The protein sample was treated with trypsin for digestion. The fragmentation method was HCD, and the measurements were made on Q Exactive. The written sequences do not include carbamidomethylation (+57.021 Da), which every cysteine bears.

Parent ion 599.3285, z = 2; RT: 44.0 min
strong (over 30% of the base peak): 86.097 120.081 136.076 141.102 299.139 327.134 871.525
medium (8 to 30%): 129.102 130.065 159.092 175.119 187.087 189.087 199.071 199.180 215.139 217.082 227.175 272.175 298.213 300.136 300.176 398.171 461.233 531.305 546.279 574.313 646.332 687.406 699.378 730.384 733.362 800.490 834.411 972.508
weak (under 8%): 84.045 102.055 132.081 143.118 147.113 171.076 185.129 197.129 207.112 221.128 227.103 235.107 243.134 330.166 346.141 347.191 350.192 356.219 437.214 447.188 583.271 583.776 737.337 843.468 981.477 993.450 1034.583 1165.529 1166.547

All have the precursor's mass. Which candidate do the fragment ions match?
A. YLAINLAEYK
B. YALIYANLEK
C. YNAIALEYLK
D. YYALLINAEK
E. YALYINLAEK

Result: D, YYALLINAEK.

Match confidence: confident
Annotation: 136.076: Imm-Y; 299.139: a2; 86.097: Imm-L/I; 871.525: y8; 327.134: b2; 199.180: LL-28 internal; 687.406: y6; 398.171: b3; 461.233: y4; 227.175: LL internal; 800.490: y7; 574.313: y5; 298.213: ALL internal; 129.102: y1-18; 147.113: y1; 102.055: Imm-E; 235.107: YA internal; 1034.583: y9; 330.166: y3-17; 185.129: AL internal; 347.191: y3; 84.045: Imm-E-18; 207.112: YA-28 internal